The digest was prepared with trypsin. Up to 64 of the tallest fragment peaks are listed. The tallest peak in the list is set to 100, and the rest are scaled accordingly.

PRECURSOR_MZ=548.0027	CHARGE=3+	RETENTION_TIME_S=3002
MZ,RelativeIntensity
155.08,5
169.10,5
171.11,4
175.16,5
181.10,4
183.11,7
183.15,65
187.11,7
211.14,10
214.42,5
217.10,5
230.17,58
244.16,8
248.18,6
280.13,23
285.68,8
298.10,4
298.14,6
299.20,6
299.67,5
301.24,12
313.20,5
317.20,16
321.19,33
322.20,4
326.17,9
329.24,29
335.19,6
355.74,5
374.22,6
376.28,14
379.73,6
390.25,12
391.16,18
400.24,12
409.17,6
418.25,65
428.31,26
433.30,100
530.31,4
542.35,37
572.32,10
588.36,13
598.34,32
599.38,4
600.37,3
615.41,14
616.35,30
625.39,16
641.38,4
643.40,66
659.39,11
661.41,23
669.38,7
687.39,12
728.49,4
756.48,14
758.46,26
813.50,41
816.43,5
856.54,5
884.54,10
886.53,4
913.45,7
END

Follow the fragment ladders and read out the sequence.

Precursor (3+) at m/z 548.0027: neutral mass 1640.986 Da.

Reading the y ions from the C-terminus, with water plus a proton (19.018) as the start:
y1 376.28: +357.26 = K(+229.16)
y2 433.30: +57.02 = G
y4 661.41: +228.11 = tentatively D + L/I, or E + V, or M + P, order unknown
y5 758.46: +97.05 = P
Taking the last y ion from MH+ leaves 883.53 = an unread stretch

The b ladder begins at 1.007 (a proton) and is read from the N-terminus:
b1 329.24: +328.23 = V with the terminal +229.16
b2 428.31: +99.07 = V
b3 542.35: +114.04 = N
b4 643.40: +101.05 = T
b5 756.48: +113.08 = L/I
b6 813.50: +57.02 = G
b7 884.54: +71.04 = A

The steps fix (+229.16)-VVNTLGAP<228.11>GK(+229.16), where a mass stands for residues that they leave open. Read L as L or I.

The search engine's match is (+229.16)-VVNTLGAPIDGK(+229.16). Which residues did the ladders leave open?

ID accounts for the 228.11 gap (calc. 228.111).
Peptide mass: 1640.987 Da (calculated).

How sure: firm, 99%
Assigned peaks: 376.28 is y1 +K(+229.16), 433.30 is y2 +G, 661.41 is y4 +ID, 758.46 is y5 +P, 379.73 is y5++, 329.24 is b1 +(+229.16)-V, 428.31 is b2 +V, 542.35 is b3 +N, 643.40 is b4 +T, 756.48 is b5 +L, 813.50 is b6 +G, 884.54 is b7 +A, 530.31 is y3-H2O, 322.20 is y4-H2O++, 625.39 is b4-H2O, 301.24 is a1, 615.41 is a4, 728.49 is a5, 856.54 is a7, 169.10 is internal AP, 171.11 is internal LG, 183.15 is internal PI-CO, 211.14 is internal PI, 326.17 is internal PID, 230.17 is whole tag